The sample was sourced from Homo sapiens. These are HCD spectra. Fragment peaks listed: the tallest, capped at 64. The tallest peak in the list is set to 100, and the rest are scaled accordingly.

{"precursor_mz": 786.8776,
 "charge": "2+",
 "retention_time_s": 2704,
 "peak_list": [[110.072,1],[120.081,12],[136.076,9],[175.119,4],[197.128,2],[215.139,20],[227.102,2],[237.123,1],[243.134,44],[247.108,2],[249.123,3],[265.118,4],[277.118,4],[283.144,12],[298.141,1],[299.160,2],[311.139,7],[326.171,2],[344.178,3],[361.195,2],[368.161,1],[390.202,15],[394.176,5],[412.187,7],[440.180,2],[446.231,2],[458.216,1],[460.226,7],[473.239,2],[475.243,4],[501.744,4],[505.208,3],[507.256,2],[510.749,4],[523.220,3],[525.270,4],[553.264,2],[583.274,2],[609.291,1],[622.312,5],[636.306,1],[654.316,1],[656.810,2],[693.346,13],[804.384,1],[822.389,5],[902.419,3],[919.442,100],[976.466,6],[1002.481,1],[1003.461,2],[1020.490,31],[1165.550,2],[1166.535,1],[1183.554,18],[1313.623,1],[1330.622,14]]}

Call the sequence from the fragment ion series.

The precursor m/z of 786.8776 at charge 2+ translates to a neutral mass of 1571.741 Da.

Start at 19.018 (water plus a proton) and follow the y series from the C-terminus:
y1 175.119: +156.101 = R
y2 361.195: +186.076 = W
y3 475.243: +114.048 = N
y4 622.312: +147.069 = F
y5 693.346: +71.034 = A
y6 822.389: +129.043 = E
y7 919.442: +97.053 = P
y8 1020.490: +101.048 = T
y9 1183.554: +163.064 = Y
y10 1330.622: +147.068 = F
MH+ - last y ion: 242.13 = tentatively E + L/I, or K + N, order unknown

We read the b series from the N-terminus, starting from a proton (1.007):
b2 243.134: +242.127 = tentatively E + L/I, or K + N, order unknown
b3 390.202: +147.068 = F
b4 553.264: +163.062 = Y
b5 654.316: +101.052 = T

Partial sequence: <242.127>FYTPEAFNWR.

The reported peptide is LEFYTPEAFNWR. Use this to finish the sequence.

242.127 = LE (calculated 242.127)
Calculated mass 1571.741 Da; observed 1571.741 Da.

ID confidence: very high, 99%
Peaks accounted for: 175.119 y1+, 361.195 y2+, 475.243 y3+, 622.312 y4+, 693.346 y5+, 822.389 y6+, 919.442 y7+, 460.226 y7++, 1020.490 y8+, 510.749 y8++, 1183.554 y9+, 1330.622 y10+, 243.134 b2+, 390.202 b3+, 553.264 b4+, 654.316 b5+, 458.216 y3-NH3+, 804.384 y6-H2O+, 902.419 y7-NH3+, 1002.481 y8-H2O+, 1003.461 y8-NH3+, 501.744 y8-H2O++, 1165.550 y9-H2O+, 1166.535 y9-NH3+, 583.274 y9-H2O++, 656.810 y10-H2O++, 636.306 b5-H2O+, 215.139 a2+, 525.270 a4+, 227.102 int PE, 237.123 int YT-CO, 247.108 int YT-H2O, 249.123 int EF-CO, 265.118 int YT, 277.118 int EF, 283.144 int FY-CO, 298.141 int PEA, 311.139 int FY, 394.176 int FYT-H2O, 412.187 int FYT, 440.180 int EFY, 120.081 F immonium, 136.076 Y immonium